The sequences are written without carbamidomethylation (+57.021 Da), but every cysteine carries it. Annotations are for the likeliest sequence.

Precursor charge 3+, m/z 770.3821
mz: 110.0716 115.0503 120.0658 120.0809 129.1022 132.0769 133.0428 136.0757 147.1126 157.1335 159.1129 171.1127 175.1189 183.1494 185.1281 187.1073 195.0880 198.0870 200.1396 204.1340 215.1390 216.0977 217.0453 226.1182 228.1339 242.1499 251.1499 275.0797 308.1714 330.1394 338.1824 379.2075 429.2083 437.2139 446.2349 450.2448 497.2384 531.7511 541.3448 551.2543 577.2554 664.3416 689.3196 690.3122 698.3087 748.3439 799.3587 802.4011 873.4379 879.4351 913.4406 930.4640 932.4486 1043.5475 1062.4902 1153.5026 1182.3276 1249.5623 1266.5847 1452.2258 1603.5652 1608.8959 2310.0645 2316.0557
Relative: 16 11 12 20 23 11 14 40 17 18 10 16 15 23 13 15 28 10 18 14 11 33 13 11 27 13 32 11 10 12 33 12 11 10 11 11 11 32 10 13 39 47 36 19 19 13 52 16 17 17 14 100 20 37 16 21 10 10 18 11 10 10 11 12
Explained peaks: {"147.1126": "y1", "204.1340": "y2", "446.2349": "y4", "689.3196": "y6", "802.4011": "y7", "873.4379": "y8", "930.4640": "y9", "1043.5475": "y10", "195.0880": "b2", "308.1714": "b3", "437.2139": "b4", "551.2543": "b5", "664.3416": "b6", "879.4351": "b8", "497.2384": "b9^2", "1153.5026": "b10", "577.2554": "b10^2", "1266.5847": "b11", "932.4486": "b17^2", "129.1022": "y1-18", "187.1073": "y2-17", "429.2083": "y4-17", "913.4406": "y9-17", "1249.5623": "b11-17", "157.1335": "int(AI-28)", "171.1127": "int(IG)", "185.1281": "int(AI)", "198.0870": "int(SQ-18)", "200.1396": "int(NI-28)", "216.0977": "int(SQ)", "228.1339": "int(NI)", "242.1499": "int(IGA)", "251.1499": "int(HL)", "275.0797": "int(NC)", "330.1394": "int(SQN)", "110.0716": "H immonium", "133.0428": "C(cam) immonium"}
Proposed sequence: GHLENISQNCLIGAINEQNGK
Conf.: 99%
Runners-up: none close
Precursor mass error: +0.6 ppm; Matched intensity: 63%; Protein: Aconitate hydratase, mitochondrial (A0A0F7SWH2); Taxon: Phaffia rhodozyma; Measured neutral mass: 2308.124 Da

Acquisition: Sampled organism(s): Phaffia rhodozyma. Proteolytic enzyme: trypsin. How were the spectra acquired? On Q Exactive HF-X, using HCD.